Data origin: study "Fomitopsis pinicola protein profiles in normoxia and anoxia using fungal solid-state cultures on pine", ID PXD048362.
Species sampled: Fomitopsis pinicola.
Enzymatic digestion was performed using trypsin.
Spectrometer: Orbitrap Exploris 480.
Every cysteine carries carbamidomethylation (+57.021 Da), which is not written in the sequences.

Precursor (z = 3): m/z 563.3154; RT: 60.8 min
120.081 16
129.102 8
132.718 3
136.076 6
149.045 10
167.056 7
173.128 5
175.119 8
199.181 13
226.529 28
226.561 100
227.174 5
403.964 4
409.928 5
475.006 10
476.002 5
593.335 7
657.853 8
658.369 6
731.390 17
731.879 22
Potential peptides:
1. LLFEQQVLMRPSAR [0.90]
Modified residues: none | Molecular formula: C75H126N22O20S | Calculated monoisotopic mass: 1686.9239 Da | Precursor mass error: +0.3 ppm | Intensity explained: 25% | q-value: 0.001 | Protein: Ig-like domain-containing protein (FOMPIDRAFT_1120276, S8EEC8)
Peaks accounted for: F immonium at 120.081, y1 at 175.119, a2 at 199.181, b2 at 227.174, y10 2+ at 593.335, y11 2+ at 657.853, y12 2+ at 731.390